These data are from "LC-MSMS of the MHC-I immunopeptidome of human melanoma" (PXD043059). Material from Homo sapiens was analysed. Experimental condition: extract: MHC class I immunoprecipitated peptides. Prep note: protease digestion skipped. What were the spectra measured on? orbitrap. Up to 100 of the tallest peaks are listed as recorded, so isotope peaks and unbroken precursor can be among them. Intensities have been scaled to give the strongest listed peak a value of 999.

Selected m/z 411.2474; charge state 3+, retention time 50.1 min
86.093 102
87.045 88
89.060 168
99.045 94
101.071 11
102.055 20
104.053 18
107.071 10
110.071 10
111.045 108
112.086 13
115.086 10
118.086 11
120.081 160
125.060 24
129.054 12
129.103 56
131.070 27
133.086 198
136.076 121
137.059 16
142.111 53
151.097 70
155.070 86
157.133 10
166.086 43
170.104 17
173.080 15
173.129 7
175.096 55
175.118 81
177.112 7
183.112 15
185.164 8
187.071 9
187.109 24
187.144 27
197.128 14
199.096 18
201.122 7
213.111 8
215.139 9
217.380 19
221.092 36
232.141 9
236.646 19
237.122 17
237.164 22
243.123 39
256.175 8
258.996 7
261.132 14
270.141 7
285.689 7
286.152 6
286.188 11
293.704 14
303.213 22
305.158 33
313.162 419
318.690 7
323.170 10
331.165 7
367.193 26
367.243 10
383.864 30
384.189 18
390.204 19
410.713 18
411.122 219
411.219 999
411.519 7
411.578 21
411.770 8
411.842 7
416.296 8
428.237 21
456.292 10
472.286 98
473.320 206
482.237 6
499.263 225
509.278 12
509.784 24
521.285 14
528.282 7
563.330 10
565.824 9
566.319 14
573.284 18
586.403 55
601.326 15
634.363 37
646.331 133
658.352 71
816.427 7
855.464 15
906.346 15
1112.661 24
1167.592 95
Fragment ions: 175.118 y(1); 303.213 y(2); 416.296 y(3); 473.320 y(4); 237.164 y(4)++; 586.403 y(5); 293.704 y(5)++; 367.243 y(6)++; 256.175 b(2); 499.263 b(4); 646.331 b(5); 816.427 b(7); 286.188 y(2)-NH3; 456.292 y(4)-NH3; 482.237 b(4)-NH3; 101.071 imm. Q; 112.086 imm. R-NH3; 120.081 imm. F
Candidate sequences:
1. RVQDFLGLKR | 0.50
2. RVQDFLGIKR | 0.50
I/L variants: identical fragment masses.
Observed mass: 1230.720 Da